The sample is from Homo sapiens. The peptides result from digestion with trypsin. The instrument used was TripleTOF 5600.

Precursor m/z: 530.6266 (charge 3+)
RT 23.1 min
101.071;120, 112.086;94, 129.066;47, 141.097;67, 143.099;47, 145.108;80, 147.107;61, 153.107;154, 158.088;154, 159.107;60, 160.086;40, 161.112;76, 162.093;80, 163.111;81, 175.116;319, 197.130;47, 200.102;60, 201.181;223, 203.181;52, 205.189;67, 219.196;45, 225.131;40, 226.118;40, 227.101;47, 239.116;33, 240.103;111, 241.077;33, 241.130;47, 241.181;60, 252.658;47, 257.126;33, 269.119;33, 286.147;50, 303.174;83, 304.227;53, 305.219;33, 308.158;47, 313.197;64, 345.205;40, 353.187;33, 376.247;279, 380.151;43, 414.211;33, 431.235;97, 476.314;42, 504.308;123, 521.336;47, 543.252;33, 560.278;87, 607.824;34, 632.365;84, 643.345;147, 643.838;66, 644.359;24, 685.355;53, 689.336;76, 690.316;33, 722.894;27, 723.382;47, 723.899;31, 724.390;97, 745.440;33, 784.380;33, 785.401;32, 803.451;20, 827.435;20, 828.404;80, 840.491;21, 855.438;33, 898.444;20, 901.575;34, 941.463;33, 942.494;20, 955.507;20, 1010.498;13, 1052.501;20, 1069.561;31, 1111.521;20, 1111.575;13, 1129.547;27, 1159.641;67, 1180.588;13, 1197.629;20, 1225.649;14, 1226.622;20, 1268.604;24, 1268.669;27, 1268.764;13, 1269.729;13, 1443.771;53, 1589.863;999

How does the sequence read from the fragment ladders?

The precursor sits at m/z 530.6266 with charge 3+, so the neutral mass is 1588.858 Da.

y ions read from the C-terminal end; the starting point is water plus a proton (19.018):
y1 175.116: +156.098 = R
y2 303.174: +128.058 = Q
y3 431.235: +128.061 = Q
y4 560.278: +129.043 = E
From the final y ion to the full peptide (MH+): 1029.59 = an unassigned stretch

b series, N-terminal residue first, counted from a proton (1.007):
b1 376.247: +375.240 = A with the terminal +304.21
b2 504.308: +128.061 = Q
b3 632.365: +128.057 = Q
b4 745.440: +113.075 = L/I
b? 1159.641: +414.201 = an unassigned stretch
What remains between the final b ion and the whole peptide (MH+, less water)? 412.21 = an unassigned stretch

Given the precursor mass, the b ion at 745.440 and the y ion at 560.278 break bonds that are 285.15 apart: maybe E + R, or V + W; order not shown

So far the sequence reads (itraq8)-AQQL(285.15 Da)EQQR, with masses in place of the unread parts. L stands for leucine or isoleucine, which have the same mass.

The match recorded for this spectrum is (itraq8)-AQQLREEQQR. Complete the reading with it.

RE accounts for the 285.15 gap (calc. 285.144).
Its calculated mass is 1588.859 Da, and the precursor gives 1588.858.

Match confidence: 99%
Interpreted peaks: 101.071 imm. Q, 112.086 imm. R-NH3, 175.116 y1, 286.147 y2-NH3, 303.174 y2, 376.247 b1, 414.211 y3-NH3, 431.235 y3, 476.314 a2, 504.308 b2, 543.252 y4-NH3, 560.278 y4, 607.824 y9(2+), 632.365 b3, 644.359 b8(2+), 745.440 b4, 828.404 y6-NH3, 941.463 y7-NH3, 1159.641 b7, 1589.863 parent